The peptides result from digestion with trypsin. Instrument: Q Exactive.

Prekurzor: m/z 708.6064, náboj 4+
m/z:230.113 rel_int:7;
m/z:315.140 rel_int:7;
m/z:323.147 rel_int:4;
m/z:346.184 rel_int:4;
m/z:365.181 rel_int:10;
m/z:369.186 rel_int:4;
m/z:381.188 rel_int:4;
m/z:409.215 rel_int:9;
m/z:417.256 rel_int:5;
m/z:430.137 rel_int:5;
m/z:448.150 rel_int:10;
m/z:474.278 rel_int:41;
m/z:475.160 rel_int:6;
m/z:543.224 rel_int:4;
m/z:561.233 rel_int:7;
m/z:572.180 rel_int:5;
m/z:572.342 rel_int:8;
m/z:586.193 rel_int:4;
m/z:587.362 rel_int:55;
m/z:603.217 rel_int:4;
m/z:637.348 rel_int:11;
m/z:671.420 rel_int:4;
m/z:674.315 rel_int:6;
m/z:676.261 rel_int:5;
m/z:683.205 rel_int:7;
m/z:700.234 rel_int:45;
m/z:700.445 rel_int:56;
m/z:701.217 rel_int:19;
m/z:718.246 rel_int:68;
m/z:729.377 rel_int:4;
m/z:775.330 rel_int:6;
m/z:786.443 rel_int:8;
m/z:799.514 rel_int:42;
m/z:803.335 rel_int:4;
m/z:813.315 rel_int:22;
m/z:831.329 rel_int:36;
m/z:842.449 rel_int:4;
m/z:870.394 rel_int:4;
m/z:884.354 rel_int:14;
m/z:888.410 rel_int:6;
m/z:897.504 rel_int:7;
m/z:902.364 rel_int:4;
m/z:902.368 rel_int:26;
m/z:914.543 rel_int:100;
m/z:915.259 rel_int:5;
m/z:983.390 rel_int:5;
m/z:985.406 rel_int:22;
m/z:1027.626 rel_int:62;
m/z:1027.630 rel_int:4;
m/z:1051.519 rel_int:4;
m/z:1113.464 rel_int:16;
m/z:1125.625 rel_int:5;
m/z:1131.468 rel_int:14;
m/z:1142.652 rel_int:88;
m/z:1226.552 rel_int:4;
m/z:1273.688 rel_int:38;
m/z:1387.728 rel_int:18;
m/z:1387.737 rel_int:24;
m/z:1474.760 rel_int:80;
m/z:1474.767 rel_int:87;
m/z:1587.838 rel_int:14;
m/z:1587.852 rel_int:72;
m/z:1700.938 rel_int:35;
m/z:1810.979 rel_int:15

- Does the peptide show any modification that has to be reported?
  Yes, it carries carbamidomethylation on C4.

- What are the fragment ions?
  y(4) (417.256), y(5) +G (474.278), y(6) +L (587.362), y(7) +I (700.445), y(8) +V (799.514), y(9) +D (914.543), y(10) +I (1027.626), y(11) +D (1142.652), y(12) +M (1273.688), y(12)^2+ (637.348), y(13) +N (1387.737), y(14) +S (1474.767), y(15) +I (1587.852), y(16) +L (1700.938), b(4) (475.160), b(5) +Q (603.217), b(6) +D (718.246), b(7) +I (831.329), b(8) +A (902.368), b(10) +TQ (1131.468), y(11)-NH3 (1125.625), y(14)-NH3^2+ (729.377), y(17)-H2O (1810.979), b(5)-NH3 (586.193), b(6)-H2O (700.234), b(6)-NH3 (701.217), b(7)-H2O (813.315), b(8)-H2O (884.354), b(9)-H2O (985.406), b(10)-H2O (1113.464), b(11)-H2O (1226.552), a(2) (230.113), a(7) (803.335), int SNMD (448.150)

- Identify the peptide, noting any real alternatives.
  QEGC[Carbamidomethyl]QDIATQLISNMDIDVILGGGRK
Estimated probability: 99%
Other candidates: none

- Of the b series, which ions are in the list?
  b4, b5, b6, b7, b8 and b10.

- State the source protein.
  Alkaline phosphatase, placental type (ALPP, P05187), residues 202 to 227 (shared; other genes: 2).

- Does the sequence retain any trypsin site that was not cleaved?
  Missed after R25; count 1.

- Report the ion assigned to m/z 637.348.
  The peak at m/z 637.348 is y(12)^2+: the last 12 residues (MDIDVILGGGRK), charge 2+.